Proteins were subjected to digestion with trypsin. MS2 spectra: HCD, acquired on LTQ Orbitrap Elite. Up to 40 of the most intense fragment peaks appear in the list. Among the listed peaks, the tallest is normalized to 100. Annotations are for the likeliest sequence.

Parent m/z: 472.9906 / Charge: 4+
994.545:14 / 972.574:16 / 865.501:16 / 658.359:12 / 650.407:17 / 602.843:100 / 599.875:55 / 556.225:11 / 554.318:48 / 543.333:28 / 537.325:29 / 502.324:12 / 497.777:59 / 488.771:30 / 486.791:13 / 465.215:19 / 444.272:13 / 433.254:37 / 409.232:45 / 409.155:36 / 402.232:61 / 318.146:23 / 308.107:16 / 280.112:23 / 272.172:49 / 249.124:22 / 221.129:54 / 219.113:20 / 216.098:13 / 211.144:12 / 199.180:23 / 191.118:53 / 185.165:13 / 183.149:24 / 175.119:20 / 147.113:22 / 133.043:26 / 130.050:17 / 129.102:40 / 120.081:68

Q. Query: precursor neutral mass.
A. Using (m/z − 1.00728) × 4, the mass is 1887.933 Da.

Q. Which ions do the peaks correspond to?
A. y1 +R at 175.119, y2 +P at 272.172, y3 +H at 409.232, y4 +K at 537.325, y5 +I at 650.407, y7 +SQ at 865.501, y7 2+ at 433.254, y8 +E at 994.545, y8 2+ at 497.777, y9 2+ +L at 554.318, y10 2+ +P at 602.843, y10 3+ at 402.232, b2 +TF at 249.124, b3 +C[Carbamidomethyl] at 409.155, b4 +F at 556.225, y8-H2O 2+ at 488.771, y11-H2O 2+ at 658.359, a2 at 221.129, int(PL-CO) at 183.149, int(PL) at 211.144, int(SQ) at 216.098, int(FC[Carbamidomethyl]-CO) at 280.112, int(FC[Carbamidomethyl]) at 308.107, imm F at 120.081, imm C(cam) at 133.043

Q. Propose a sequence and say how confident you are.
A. TFC[Carbamidomethyl]FEPLESQIKHPR
Estimated confidence: 0.99
Next best: none

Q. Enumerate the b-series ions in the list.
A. b2, b3 and b4.

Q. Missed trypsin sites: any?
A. The chain stayed uncut after K12, which makes 1.

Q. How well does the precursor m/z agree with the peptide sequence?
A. Theory gives m/z 472.9898; the error is then +1.7 ppm.

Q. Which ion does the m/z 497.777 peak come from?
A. What appears at m/z 497.777 is y8 2+, namely the last 8 residues (ESQIKHPR), charge 2+.